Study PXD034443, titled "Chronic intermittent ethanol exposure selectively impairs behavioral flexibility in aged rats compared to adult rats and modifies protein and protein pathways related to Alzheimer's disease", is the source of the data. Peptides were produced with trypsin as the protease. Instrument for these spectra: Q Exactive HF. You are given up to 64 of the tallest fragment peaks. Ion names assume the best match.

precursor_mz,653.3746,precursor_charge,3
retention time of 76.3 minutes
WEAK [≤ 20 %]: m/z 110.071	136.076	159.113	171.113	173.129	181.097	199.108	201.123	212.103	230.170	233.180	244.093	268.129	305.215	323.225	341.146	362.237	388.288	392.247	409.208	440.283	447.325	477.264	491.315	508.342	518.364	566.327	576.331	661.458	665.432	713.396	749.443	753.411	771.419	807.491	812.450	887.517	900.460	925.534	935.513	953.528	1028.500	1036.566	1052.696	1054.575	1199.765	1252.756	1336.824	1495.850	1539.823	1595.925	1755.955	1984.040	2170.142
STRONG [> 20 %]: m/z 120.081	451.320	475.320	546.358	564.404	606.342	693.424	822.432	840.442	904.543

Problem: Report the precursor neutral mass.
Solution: 1957.102 Da [(m/z − 1.00728) × 3].

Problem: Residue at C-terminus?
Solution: It is lysine (K).

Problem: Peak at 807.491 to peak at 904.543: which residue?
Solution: Measured gap 97.052 versus residue mass 97.053: a match to proline (P).

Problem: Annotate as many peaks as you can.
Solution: y1 = 451.320; y2 = 564.404; y4 = 807.491; y5 = 904.543; b1 = 392.247; b2 = 491.315; b3 = 606.342; b4 = 753.411; b5 = 840.442; b6 = 953.528; b7 = 1054.575; y5-NH3 = 887.517; b5-H2O = 822.432; b6-H2O = 935.513; b7-H2O = 1036.566; a5 = 812.450; a6 = 925.534; internal TP-CO = 171.113; internal SL-CO = 173.129; internal TP-H2O = 181.097; internal TP = 199.108; internal SL = 201.123; internal PN = 212.103; internal NE = 244.093; internal PNE = 341.146; imm. F = 120.081; intact tag = 305.215

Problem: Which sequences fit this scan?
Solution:
- [TMTpro]-SVN[Deamidated]FSLTPNEIK[TMTpro] (0.99)

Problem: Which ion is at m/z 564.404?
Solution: The ion y2 accounts for m/z 564.404: the last 2 residues (IK), charge 1+.

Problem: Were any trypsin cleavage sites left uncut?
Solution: The peptide contains none.

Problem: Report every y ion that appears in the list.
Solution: y1, y2, y4 and y5.

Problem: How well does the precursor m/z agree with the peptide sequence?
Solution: Using the theoretical m/z of 653.3745, one obtains an error of +0.1 ppm.